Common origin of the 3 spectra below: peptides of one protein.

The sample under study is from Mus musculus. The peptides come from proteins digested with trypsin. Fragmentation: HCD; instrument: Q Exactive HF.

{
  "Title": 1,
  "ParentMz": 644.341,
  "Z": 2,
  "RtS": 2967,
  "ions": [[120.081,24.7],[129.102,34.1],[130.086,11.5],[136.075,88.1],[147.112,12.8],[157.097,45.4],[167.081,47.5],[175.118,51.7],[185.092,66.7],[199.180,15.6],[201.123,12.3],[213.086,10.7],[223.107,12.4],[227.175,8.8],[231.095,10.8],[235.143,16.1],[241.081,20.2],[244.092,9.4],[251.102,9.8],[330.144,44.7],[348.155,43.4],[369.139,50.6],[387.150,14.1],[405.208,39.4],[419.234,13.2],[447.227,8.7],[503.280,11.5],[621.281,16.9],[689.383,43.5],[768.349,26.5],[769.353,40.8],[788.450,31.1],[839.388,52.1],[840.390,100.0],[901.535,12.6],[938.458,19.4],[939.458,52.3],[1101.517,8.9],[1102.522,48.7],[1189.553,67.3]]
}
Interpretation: EEQLVSVDQLK
Reliability: 0.99
Close rivals: n/a
Explained peaks: b3-H2O 369.139, y6 689.383, y1-H2O 129.102, y7 788.450, b2-H2O 241.081, b3 387.150, y1 147.112, y8 901.535, y4 503.280, y1-NH3 130.086, a2 231.095

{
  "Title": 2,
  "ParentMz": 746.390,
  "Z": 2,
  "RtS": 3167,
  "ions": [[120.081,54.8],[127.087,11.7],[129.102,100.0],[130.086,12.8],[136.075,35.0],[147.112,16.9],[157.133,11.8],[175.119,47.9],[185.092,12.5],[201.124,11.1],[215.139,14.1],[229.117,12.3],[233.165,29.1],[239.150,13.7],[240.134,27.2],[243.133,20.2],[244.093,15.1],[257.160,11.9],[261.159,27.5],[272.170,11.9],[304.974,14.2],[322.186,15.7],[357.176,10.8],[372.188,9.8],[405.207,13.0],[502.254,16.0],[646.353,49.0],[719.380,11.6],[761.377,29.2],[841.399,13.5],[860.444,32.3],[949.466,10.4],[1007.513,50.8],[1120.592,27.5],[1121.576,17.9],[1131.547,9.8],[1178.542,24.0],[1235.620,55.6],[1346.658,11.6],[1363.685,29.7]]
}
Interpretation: KQDLFVDQLTER
Reliability: 0.99
Close rivals: n/a
Explained peaks: y10 1235.620, F immonium 120.081, y8 1007.513, y5 646.353, y1 175.119, y7 860.444, y11 1363.685, y6 761.377, LF-CO internal 233.165, y9 1120.592, LF internal 261.159, b2-NH3 240.134, QD internal 244.093, LT internal 215.139, b2-H2O 239.150, y3 405.207, DL internal 229.117, b2 257.160, y11-NH3 1346.658, DL-CO internal 201.124, QDL internal 357.176, b3 372.188

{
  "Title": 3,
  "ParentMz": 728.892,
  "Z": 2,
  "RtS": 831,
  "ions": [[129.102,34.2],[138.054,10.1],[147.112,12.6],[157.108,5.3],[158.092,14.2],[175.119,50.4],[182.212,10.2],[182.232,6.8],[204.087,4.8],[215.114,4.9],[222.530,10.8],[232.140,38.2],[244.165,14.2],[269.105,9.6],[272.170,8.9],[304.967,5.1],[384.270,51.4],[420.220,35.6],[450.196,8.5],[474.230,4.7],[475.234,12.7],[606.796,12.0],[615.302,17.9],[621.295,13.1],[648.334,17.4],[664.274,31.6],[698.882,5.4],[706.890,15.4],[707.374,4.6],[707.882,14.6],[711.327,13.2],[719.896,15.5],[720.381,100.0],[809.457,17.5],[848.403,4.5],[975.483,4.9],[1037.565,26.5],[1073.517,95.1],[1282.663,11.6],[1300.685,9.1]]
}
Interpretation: KVRPQAEVESTGR
Reliability: 0.99
Close rivals: n/a
Explained peaks: parent-NH3²⁺ 720.381, y10 1073.517, b3 384.270, y1 175.119, y2 232.140, y4 420.220, b9 1037.565, b7 809.457, y6 648.334, parent-H2O²⁺ 719.896, y1-NH3 158.092, y11-NH3²⁺ 606.796, b12 1282.663, y1-H2O 157.108, y2-NH3 215.114, y8 848.403

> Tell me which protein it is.
Coiled-coil domain-containing protein 40 (Ccdc40, Q8BI79).

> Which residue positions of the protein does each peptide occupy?
KVRPQAEVESTGR (131-143), KQDLFVDQLTER (488-499), EEQLVSVDQLK (842-852).

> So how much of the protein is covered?
3% (36 of 1192 residues).